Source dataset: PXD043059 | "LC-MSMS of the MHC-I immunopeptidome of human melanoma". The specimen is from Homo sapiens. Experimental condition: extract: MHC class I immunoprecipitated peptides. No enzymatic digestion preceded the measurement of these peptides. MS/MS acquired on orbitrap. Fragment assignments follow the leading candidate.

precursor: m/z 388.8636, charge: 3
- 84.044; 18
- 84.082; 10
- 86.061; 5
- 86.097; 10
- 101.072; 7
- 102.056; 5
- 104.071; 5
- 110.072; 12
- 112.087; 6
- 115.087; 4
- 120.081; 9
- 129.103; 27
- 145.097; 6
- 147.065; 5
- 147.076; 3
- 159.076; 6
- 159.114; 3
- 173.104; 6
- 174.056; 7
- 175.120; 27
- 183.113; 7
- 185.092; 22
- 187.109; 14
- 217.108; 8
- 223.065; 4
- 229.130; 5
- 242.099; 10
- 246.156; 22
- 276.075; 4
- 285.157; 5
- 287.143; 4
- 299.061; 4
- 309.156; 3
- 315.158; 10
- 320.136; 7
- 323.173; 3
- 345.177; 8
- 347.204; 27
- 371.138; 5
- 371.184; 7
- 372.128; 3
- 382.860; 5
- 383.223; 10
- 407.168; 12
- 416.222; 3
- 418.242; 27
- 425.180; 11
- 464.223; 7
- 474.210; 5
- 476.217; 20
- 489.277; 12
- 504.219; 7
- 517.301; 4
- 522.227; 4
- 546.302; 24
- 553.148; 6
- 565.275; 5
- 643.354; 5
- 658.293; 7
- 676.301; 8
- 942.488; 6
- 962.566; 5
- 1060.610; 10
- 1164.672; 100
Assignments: 175.120 = y1 | 246.156 = y2 | 347.204 = y3 | 418.242 = y4 | 489.277 = y5 | 546.302 = y6 | 643.354 = y7 | 425.180 = b4 | 522.227 = b5 | 676.301 = b7 | 229.130 = y2-NH3 | 320.136 = b3-H2O | 407.168 = b4-H2O | 504.219 = b5-H2O | 658.293 = b7-H2O | 102.056 = a1 | 382.860 = p-H2O^3 | 323.173 = int PPGA | 84.044 = Imm-E-H2O | 110.072 = Imm-H | 112.087 = Imm-R-NH3
Sequences that fit: {"EAHSPPGAATAR": "confident"}
Backbone bonds with an ion: 8 of 11
From protein: Bromodomain and PHD finger-containing protein 3 (BRPF3, Q9ULD4)
Residues: 384-395
Measured neutral mass: 1163.569 Da
Residues the ladder does not order: E1-S4